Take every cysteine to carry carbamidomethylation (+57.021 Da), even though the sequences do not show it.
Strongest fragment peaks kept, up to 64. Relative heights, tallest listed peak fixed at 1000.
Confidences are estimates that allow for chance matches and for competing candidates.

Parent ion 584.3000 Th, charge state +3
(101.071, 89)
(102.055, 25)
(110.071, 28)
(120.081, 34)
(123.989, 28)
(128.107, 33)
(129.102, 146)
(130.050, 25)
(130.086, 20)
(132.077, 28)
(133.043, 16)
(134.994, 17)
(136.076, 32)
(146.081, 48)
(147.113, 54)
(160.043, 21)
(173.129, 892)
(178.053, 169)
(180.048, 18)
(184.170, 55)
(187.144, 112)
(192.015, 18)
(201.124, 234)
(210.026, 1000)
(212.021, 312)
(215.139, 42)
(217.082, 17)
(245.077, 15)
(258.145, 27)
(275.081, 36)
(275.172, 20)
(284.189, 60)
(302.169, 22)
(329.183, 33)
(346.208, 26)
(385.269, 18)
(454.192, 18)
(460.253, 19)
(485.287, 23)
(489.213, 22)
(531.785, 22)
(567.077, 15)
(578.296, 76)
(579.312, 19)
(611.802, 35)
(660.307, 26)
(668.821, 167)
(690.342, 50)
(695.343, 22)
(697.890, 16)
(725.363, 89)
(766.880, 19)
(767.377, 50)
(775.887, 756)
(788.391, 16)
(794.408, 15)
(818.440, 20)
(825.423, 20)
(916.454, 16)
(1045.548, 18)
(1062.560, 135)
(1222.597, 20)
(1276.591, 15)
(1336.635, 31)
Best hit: TVTINCPFKTENAQK
Est. probability: 99%
Formula: C75H123N21O25S; Theoretical neutral mass: 1749.8720 Da; Mass error: +3.5 ppm; Bond coverage: 12 of 14; Organism: Homo sapiens
Peak labels: 101.071 [imm(Q)], 102.055 [imm(E)], 120.081 [imm(F)], 129.102 [y1-H2O], 130.086 [y1-NH3], 133.043 [imm(C(cam))], 147.113 [y1], 173.129 [a2], 187.144 [TI-CO internal], 201.124 [b2], 215.139 [TI internal], 258.145 [y2-NH3], 275.081 [NC internal], 275.172 [y2], 302.169 [b3], 329.183 [y3-NH3], 346.208 [y3], 460.253 [y4], 489.213 [TINC internal], 531.785 [y9 2+], 578.296 [parent-H2O 3+], 611.802 [y10 2+], 660.307 [y11-NH3 2+], 668.821 [y11 2+], 690.342 [y6], 725.363 [y12 2+], 766.880 [y13-H2O 2+], 767.377 [y13-NH3 2+], 775.887 [y13 2+], 818.440 [y7], 825.423 [y14 2+], 1062.560 [y9], 1222.597 [y10], 1336.635 [y11]

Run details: Sample origin: Homo sapiens. Human ileum-derived organoids with doxycycline-inducible NEUROG3 were differentiated into enteroendocrine cells to study prohormone processing. CRISPR-Cas9 knockouts of hormone-processing proteases (PCSK1, PCSK2, PCSK1/PCSK2, CPE, CPB1 and others) were compared with parental and wild-type sibling clones by peptidomics of intracellular lysates and stimulated secretomes, in technical triplicates. Recorded for this sample: genotype: wild type. Sample preparation did not include digestion with a protease. MS used: Orbitrap Exploris 480.